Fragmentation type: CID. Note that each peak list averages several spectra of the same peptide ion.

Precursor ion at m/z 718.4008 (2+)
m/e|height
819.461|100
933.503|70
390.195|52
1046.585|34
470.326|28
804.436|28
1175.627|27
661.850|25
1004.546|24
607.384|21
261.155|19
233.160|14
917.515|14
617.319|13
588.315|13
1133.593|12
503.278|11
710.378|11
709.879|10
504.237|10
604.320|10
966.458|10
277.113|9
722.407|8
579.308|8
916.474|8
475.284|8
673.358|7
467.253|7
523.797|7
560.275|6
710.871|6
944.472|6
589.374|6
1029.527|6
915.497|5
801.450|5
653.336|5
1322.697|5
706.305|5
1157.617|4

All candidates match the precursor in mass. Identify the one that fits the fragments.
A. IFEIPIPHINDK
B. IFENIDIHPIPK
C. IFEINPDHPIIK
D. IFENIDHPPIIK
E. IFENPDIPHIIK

Option C. A count of matched b and y ions gives 11 for A, 11 for B, 17 for C, 13 for D and 10 for E.

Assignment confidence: 0.99
Interpreted peaks: 819.46 (y7) | 933.50 (y8) | 390.20 (b3) | 1046.59 (y9) | 470.33 (y4) | 1175.63 (y10) | 661.85 (y11++) | 607.38 (y5) | 261.16 (b2) | 233.16 (a2) | 617.32 (b5) | 588.32 (y10++) | 503.28 (b4) | 710.38 (prec-NH3++ iso1) | 709.88 (prec-NH3++) | 504.24 (internal FEIN) | 966.46 (b8) | 277.11 (internal FE) | 722.41 (y6) | 579.31 (y10-H2O++) | 916.47 (y8-NH3) | 475.28 (a4) | 673.36 (internal PDHPII) | 467.25 (y8++) | 523.80 (y9++) | 560.28 (internal PDHPI) | 710.87 (prec-NH3++ iso2) | 915.50 (y8-H2O) | 801.45 (y7-H2O) | 653.34 (y11-NH3++) | 1322.70 (y11) | 1157.62 (y10-H2O)